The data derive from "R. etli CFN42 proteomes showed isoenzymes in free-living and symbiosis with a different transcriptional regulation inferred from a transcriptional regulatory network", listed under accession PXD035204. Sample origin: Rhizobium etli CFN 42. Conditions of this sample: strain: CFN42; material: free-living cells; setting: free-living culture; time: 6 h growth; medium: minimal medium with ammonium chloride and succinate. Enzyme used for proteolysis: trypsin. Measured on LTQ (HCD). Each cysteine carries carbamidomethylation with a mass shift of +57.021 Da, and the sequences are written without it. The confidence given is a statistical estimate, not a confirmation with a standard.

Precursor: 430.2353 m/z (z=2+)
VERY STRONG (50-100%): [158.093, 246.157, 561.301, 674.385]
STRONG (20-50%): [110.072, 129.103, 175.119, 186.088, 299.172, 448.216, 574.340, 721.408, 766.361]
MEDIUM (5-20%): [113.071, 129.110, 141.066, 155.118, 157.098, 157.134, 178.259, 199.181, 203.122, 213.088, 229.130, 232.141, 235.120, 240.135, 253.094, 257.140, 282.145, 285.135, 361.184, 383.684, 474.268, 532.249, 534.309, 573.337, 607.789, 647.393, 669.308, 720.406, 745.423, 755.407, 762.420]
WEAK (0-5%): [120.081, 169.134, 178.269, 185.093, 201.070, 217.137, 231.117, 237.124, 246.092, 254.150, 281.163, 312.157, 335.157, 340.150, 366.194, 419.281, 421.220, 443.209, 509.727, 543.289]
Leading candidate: NAIISDAR
Certainty: very high, 99%
Molecular formula: C35H62N12O13; Mass error: +0.1 ppm; Explained intensity: 50%; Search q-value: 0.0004; Organism: Rhizobium etli; Precursor neutral mass: 858.456 Da; Stretches of unproven order: none
Matched peaks:
a2	158.093
y1	175.119
b2	186.088
y2-NH3	229.130
y2	246.157
b3-H2O	281.163
b3-NH3	282.145
b3	299.172
y3	361.184
y4	448.216
y5-H2O	543.289
y5	561.301
y6	674.385
y7	745.423